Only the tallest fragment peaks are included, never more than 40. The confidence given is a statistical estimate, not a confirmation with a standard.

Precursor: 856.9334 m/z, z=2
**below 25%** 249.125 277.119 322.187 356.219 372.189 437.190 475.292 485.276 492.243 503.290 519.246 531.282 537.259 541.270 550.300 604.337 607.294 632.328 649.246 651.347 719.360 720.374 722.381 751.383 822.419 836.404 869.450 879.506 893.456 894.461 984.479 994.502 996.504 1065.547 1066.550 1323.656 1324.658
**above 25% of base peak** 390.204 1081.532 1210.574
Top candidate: EFLLEPDFATIDFR
Confidence: low, 50%
Lower-ranked matches: EFLIEPDFATIDFR, low, 50%
Mass alone cannot separate the I and L versions.
Fragment ions (best match): a2 (249.13); b2 (277.12); y2 (322.19); internal LLE (356.22); b3-H2O (372.19); b3 (390.20); a4 (475.29); b4-H2O (485.28); b4 (503.29); y9++ (541.27); y4 (550.30); a5 (604.34); b5 (632.33); y5 (651.35); y6 (722.38); y7 (869.45); y8 (984.48); y9 (1081.53); y10 (1210.57); y11 (1323.66); y11 13C (1324.66)
Probable second peptide in the scan: LC(+57.02)YVALDFEQEMATAASTSSLEK/3 at m/z 855.40, with b5 (607.29); b6 (720.37); y7 (751.38); y8 (822.42); y9 (893.46); y10 (994.50); y11 (1065.55)

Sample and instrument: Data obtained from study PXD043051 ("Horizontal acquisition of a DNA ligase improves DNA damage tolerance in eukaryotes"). Sample source (organism): Adineta vaga. Sample conditions: material: whole animal soluble protein extract. For digestion, trypsin was used. Instrument: timsTOF Pro.